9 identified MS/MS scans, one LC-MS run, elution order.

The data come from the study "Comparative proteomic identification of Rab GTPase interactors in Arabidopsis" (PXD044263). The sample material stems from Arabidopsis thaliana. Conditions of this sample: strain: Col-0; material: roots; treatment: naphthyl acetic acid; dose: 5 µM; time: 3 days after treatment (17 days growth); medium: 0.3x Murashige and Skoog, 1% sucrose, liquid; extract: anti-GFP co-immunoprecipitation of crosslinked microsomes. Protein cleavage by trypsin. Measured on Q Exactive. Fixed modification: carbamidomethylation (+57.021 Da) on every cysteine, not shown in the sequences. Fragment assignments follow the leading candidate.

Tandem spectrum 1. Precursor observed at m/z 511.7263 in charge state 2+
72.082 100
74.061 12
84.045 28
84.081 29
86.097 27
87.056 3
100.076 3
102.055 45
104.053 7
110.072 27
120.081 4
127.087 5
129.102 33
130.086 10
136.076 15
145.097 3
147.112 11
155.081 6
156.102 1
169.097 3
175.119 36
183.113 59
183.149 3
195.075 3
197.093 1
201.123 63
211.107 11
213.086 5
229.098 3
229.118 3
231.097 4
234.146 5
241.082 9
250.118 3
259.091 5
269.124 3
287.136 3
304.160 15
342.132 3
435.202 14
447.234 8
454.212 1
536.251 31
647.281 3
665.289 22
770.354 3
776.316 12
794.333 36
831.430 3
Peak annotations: 175.119 (y1 +R), 304.160 (y2 +E), 435.202 (y3 +M), 536.251 (y4 +T), 665.289 (y5 +E), 794.333 (y6 +E), 229.118 (b2 +EV), 287.136 (y2-NH3), 647.281 (y5-H2O), 776.316 (y6-H2O), 211.107 (b2-H2O), 102.055 (a1), 201.123 (a2), 213.086 (ET-H2O internal), 231.097 (ET internal), 241.082 (EE-H2O internal), 259.091 (EE internal), 72.082 (V immonium), 74.061 (T immonium), 84.045 (E-H2O immonium), 104.053 (M immonium)
Peptide matches:
1. EVEETMER (confidence 0.99)
Backbone bonds with an ion: 6 of 7 | Residues whose order the peaks leave open: E1-V2

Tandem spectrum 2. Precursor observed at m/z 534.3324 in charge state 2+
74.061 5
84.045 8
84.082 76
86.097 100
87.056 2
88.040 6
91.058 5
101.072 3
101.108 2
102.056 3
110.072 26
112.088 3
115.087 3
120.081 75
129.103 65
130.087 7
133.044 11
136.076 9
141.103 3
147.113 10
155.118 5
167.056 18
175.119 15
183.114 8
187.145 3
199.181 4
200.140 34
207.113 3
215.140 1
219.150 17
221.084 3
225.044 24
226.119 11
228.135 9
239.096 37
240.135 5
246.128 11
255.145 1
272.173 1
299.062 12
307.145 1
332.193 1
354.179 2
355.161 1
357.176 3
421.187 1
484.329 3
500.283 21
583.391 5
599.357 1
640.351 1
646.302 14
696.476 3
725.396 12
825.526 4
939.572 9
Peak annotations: 175.119 (y1 +R), 272.173 (y2 +P), 484.329 (y4 +LV), 583.391 (y5 +V), 696.476 (y6 +L), 825.526 (y7 +E), 939.572 (y8 +N), 255.145 (y2-NH3), 226.119 (b2-NH3), 354.179 (b3-H2O), 355.161 (b3-NH3), 101.108 (a1), 357.176 (NEL internal), 84.045 (E-H2O immonium), 84.082 (K-NH3 immonium), 86.097 (L/I immonium), 87.056 (N immonium), 102.056 (E immonium), 112.088 (R-NH3 immonium)
Peptide matches:
1. KNELVLVPR (confidence 0.99)
Backbone bonds with an ion: 7 of 8 | Residues whose order the peaks leave open: L6-V7

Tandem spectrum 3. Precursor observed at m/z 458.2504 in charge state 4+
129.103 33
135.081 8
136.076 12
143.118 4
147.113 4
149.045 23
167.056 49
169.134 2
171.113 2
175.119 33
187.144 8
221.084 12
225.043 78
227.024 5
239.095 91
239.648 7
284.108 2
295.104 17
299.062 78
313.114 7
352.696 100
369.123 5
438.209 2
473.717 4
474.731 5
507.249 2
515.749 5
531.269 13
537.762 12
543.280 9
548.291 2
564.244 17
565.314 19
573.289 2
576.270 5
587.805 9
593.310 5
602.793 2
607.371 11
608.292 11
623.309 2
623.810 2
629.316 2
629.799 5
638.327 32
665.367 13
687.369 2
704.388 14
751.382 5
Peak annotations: 175.119 (y1 +R), 239.648 (y3^2 +FR), 704.388 (y5 +PE), 352.696 (y5^2), 474.731 (y7^2 +ED), 531.269 (y8^2 +L), 687.369 (y5-NH3), 751.382 (y12-NH3^2), 543.280 (PTDKT internal)
Peptide matches:
1. LPTDKTLLEDPEFRR (confidence 0.99)
Backbone bonds with an ion: 5 of 14 | Residues whose order the peaks leave open: L1-L7, E9-D10, P11-E12, F13-R14

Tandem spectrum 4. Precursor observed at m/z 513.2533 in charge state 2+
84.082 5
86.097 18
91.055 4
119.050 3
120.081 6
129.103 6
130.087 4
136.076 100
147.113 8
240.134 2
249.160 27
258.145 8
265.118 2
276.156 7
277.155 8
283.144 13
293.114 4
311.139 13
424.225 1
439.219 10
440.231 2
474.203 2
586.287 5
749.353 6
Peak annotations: 147.113 (y1 +K), 276.156 (y2 +E), 439.219 (y3 +Y), 586.287 (y4 +F), 749.353 (y5 +Y), 277.155 (b2 +YL), 129.103 (y1-H2O), 130.087 (y1-NH3), 258.145 (y2-H2O), 249.160 (a2), 265.118 (YE-CO internal), 283.144 (YF-CO internal), 293.114 (YE internal), 311.139 (YF internal), 424.225 (LYF internal), 474.203 (YFY internal), 84.082 (K-NH3 immonium), 86.097 (L/I immonium), 120.081 (F immonium), 136.076 (Y immonium)
Peptide matches:
1. YLYFYEK (confidence 0.99)
Backbone bonds with an ion: 5 of 6 | Residues whose order the peaks leave open: Y1-L2

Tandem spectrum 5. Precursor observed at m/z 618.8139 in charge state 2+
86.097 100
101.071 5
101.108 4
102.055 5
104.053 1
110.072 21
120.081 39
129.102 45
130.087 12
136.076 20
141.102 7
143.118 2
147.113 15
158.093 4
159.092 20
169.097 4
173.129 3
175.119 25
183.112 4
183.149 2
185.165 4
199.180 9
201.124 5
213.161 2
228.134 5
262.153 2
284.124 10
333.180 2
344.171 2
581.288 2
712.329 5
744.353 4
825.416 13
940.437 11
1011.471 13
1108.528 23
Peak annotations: 175.119 (y1 +R), 581.288 (y4 +QMF), 712.329 (y5 +M), 825.416 (y6 +L), 940.437 (y7 +D), 1011.471 (y8 +A), 1108.528 (y9 +P), 158.093 (y1-NH3), 101.108 (a1), 141.102 (PA-CO internal), 169.097 (PA internal), 284.124 (PAD internal), 86.097 (L/I immonium), 101.071 (Q immonium), 104.053 (M immonium), 120.081 (F immonium)
Peptide matches:
1. KPADLMQMFR (confidence 0.99)
Backbone bonds with an ion: 7 of 9 | Residues whose order the peaks leave open: Q7-F9

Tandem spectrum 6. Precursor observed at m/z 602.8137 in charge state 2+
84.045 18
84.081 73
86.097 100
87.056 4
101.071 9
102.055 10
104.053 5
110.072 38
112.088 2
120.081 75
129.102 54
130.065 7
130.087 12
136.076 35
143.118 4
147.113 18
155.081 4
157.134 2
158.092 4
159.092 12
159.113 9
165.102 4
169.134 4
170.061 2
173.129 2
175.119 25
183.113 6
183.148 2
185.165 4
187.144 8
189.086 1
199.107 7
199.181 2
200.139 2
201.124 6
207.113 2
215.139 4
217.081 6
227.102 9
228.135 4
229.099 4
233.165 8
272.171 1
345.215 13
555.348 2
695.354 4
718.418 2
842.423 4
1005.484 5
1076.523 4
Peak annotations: 175.119 (y1 +R), 695.354 (y5), 842.423 (y6 +F), 1005.484 (y7 +Y), 1076.523 (y8 +A), 200.139 (b2 +KA), 158.092 (y1-NH3), 183.113 (b2-NH3), 84.045 (E-H2O immonium), 84.081 (K-NH3 immonium), 86.097 (L/I immonium), 102.055 (E immonium), 104.053 (M immonium), 112.088 (R-NH3 immonium), 120.081 (F immonium), 136.076 (Y immonium)
Peptide matches:
1. KAYFMIFER (confidence 0.99)
Backbone bonds with an ion: 5 of 8 | Residues whose order the peaks leave open: M5-E8

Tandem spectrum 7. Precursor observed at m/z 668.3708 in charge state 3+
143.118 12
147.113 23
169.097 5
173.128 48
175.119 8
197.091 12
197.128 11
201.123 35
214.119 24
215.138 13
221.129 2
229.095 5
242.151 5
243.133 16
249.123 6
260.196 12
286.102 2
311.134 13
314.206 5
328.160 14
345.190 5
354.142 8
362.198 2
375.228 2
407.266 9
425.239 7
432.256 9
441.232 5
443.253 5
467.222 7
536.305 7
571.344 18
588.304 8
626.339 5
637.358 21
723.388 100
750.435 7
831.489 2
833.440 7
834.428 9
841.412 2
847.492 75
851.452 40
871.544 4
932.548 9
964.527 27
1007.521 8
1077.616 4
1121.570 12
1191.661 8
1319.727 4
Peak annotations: 175.119 (y1 +R), 375.228 (y3 +LS), 432.256 (y4 +G), 626.339 (y6 +GH), 723.388 (y7 +P), 362.198 (y7^2), 851.452 (y8 +Q), 964.527 (y9 +I), 1077.616 (y10 +L), 1191.661 (y11 +N), 1319.727 (y12 +Q), 201.123 (b2 +SL), 314.206 (b3 +I), 443.253 (b4 +E), 833.440 (y8-H2O), 834.428 (y8-NH3), 425.239 (b4-H2O), 173.128 (a2), 215.138 (IE-CO internal), 242.151 (LQ internal), 243.133 (IE internal)
Peptide matches:
1. SLIELQQNLIQPGHGLSR (confidence 0.99)
Backbone bonds with an ion: 13 of 17 | Residues whose order the peaks leave open: S1-L2, L5-Q6, G13-H14, L16-S17
Further peaks fit a co-eluting peptide: VNNCPLTEFLK (2+), giving 147.113 (y1), 214.119 (b2), 260.196 (y2), 328.160 (b3), 407.266 (y3), 536.305 (y4), 637.358 (y5), 750.435 (y6), 847.492 (y7), 1007.521 (y8), 1121.570 (y9)

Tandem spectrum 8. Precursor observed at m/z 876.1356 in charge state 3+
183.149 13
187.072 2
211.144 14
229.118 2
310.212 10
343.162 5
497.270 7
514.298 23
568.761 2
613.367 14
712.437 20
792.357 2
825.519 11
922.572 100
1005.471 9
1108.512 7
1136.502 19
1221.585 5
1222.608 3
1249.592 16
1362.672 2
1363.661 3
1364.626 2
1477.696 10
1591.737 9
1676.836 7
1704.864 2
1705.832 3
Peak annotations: 514.298 (y4), 613.367 (y5 +V), 712.437 (y6 +V), 825.519 (y7 +L), 922.572 (y8 +P), 229.118 (b2 +ID), 792.357 (b6), 1005.471 (b8 +VN), 1136.502 (b9 +M), 568.761 (b9^2), 1249.592 (b10 +I), 1362.672 (b11 +L), 1477.696 (b12 +D), 1591.737 (b13 +N), 497.270 (y4-NH3), 1108.512 (a9), 183.149 (LP-CO internal), 211.144 (LP internal), 310.212 (PLV internal), 343.162 (LDN internal)
Peptide matches:
1. IDDEYRVNMILDNLPLVVPIER (confidence 0.99)
Backbone bonds with an ion: 13 of 21 | Residues whose order the peaks leave open: I1-D2, D3-R6, V7-N8, P19-R22

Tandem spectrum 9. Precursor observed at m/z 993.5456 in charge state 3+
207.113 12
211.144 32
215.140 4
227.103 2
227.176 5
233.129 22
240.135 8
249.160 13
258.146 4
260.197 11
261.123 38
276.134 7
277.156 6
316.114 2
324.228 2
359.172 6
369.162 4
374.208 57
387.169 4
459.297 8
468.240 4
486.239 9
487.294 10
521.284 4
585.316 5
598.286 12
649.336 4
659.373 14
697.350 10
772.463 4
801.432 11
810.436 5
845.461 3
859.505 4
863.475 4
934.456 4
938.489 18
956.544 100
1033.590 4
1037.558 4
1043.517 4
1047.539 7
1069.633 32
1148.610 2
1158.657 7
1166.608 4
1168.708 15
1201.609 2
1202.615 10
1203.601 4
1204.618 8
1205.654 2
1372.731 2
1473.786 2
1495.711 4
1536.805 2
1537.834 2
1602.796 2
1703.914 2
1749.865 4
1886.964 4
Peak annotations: 260.197 (y2 +LK), 659.373 (y6), 772.463 (y7 +I), 859.505 (y8 +S), 956.544 (y9 +P), 1069.633 (y10 +L), 1168.708 (y11 +V), 1703.914 (y15), 211.144 (b2 +LP), 374.208 (b3 +Y), 487.294 (b4 +I), 863.475 (b7 +FQT), 1033.590 (b9 +LG), 585.316 (y5-NH3), 845.461 (b7-H2O), 459.297 (a4), 215.140 (TL internal), 233.129 (PY-CO internal), 240.135 (EK-H2O internal), 249.160 (YI-CO internal), 258.146 (EK internal), 261.123 (PY internal), 276.134 (FQ internal), 277.156 (YI internal), 598.286 (PSIGNE internal), 649.336 (PYIFQ internal)
Peptide matches:
1. LPYIFQTLGLEYDEKVLPSIGNEVLK (confidence 0.99)
Backbone bonds with an ion: 13 of 25 | Residues whose order the peaks leave open: L1-P2, F5-T7, L8-G9, L10-E11, Y12-K15, G21-V24, L25-K26